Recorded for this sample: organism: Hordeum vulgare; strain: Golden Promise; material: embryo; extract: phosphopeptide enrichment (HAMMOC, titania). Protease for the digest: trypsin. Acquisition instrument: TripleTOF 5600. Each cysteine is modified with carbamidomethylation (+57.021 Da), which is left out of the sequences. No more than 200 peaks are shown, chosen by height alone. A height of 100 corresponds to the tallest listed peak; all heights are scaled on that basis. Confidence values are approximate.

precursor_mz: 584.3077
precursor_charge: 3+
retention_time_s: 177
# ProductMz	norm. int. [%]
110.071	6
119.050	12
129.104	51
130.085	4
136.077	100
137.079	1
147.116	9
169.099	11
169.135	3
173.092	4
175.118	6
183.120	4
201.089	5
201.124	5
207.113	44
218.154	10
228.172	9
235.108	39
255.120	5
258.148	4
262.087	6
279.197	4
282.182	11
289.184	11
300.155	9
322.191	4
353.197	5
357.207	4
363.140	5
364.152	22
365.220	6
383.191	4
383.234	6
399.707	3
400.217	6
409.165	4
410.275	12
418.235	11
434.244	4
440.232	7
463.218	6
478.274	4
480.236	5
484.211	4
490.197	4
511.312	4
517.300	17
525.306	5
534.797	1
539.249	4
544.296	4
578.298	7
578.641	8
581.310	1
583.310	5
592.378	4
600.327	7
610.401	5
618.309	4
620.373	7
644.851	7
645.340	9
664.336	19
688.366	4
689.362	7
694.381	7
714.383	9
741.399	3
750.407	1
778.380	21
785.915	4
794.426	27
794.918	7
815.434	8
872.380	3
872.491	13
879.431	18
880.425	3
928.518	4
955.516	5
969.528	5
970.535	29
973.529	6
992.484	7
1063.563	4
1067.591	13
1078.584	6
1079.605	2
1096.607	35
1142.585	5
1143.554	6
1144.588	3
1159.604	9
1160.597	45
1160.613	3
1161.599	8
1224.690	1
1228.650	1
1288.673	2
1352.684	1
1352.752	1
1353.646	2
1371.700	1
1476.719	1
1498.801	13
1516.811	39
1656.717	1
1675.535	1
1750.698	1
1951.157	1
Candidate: YAEVKPALTNM[+15.9949]VEAAK (firm)
Modifications: oxidation on M11 | Calculated monoisotopic mass: 1749.8971 Da | Bonds covered: 14 of 15 | Residues whose order the peaks leave open: A7-L8
Peak labels:
y1-H2O	129.104
y1-NH3	130.085
immonium Y	136.077
immonium Y isotope	137.079
y1	147.116
int(PA)	169.099
int(AE-CO)	173.092
int(AE)	201.089
y2-NH3	201.124
a2	207.113
y2	218.154
int(VK)	228.172
b2	235.108
int(NM[+15.9949])	262.087
int(PAL)	282.182
y3	289.184
int(AEV)	300.155
b3	364.152
y4-H2O	400.217
int(KPAL)	410.275
y4	418.235
b4	463.218
b9-H2O++	478.274
int(NM[+15.9949]VE)	490.197
y5	517.300
b10++	544.296
precursor-H2O+++	578.298
precursor-NH3+++	578.641
y12++	644.851
y6	664.336
b6	688.366
y13++	694.381
y7-CH4SO	714.383
b7-H2O	741.399
y14-NH3++	750.407
y7	778.380
y15-NH3++	785.915
y15++	794.426
y8-CH4SO	815.434
b8	872.491
y8	879.431
y9-CH4SO	928.518
b9-H2O	955.516
b9	973.529
y10	1063.563
y11-CH4SO	1096.607
y11-H2O	1142.585
y11-NH3	1143.554
y11	1160.597
y11 isotope	1161.599
y12	1288.673
y14-H2O	1498.801
y14	1516.811